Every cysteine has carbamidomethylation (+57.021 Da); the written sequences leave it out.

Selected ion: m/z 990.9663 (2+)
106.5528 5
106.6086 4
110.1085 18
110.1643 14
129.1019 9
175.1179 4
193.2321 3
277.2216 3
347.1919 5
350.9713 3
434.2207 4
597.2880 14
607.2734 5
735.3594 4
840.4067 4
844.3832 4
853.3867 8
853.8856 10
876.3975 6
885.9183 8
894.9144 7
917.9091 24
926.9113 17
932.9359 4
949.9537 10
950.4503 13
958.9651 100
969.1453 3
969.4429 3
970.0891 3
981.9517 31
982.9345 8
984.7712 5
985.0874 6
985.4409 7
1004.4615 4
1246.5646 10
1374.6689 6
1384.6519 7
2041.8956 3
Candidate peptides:
  KTTM(+15.99)EKGGEYKDYSAEK 99%
Intensity explained: 67%
Cleavages seen: 10 of 16
Neutral mass: 1979.918 Da
Order taken from the database: T3-E5, G7-Y10, K11-D12
Assigned peaks:
106.5528 5 ?
106.6086 4 ?
110.1085 18 ?
110.1643 14 ?
129.1019 9 y1-H2O
175.1179 4 ?
193.2321 3 ?
277.2216 3 ?
347.1919 5 y3
350.9713 3 ?
434.2207 4 y4
597.2880 14 y5
607.2734 5 b5
735.3594 4 b6
840.4067 4 y7
844.3832 4 b15-H2O^2
853.3867 8 b15^2
853.8856 10 b15^2 13C
876.3975 6 y15^2
885.9183 8 ?
894.9144 7 y16-CH4SO^2
917.9091 24 b16^2
926.9113 17 y16^2
932.9359 4 ?
949.9537 10 ?
950.4503 13 ?
958.9651 100 prec-CH4SO^2
969.1453 3 ?
969.4429 3 ?
970.0891 3 ?
981.9517 31 prec-H2O^2
982.9345 8 ?
984.7712 5 ?
985.0874 6 ?
985.4409 7 ?
1004.4615 4 ?
1246.5646 10 y11
1374.6689 6 y12
1384.6519 7 b12
2041.8956 3 ?

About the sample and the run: Conditions of this sample: material: tempeh; extract: SDS lysate, S-Trap tryptic peptides. The proteins had been digested by trypsin. Instrument: Orbitrap Exploris 480 (fragmentation by HCD).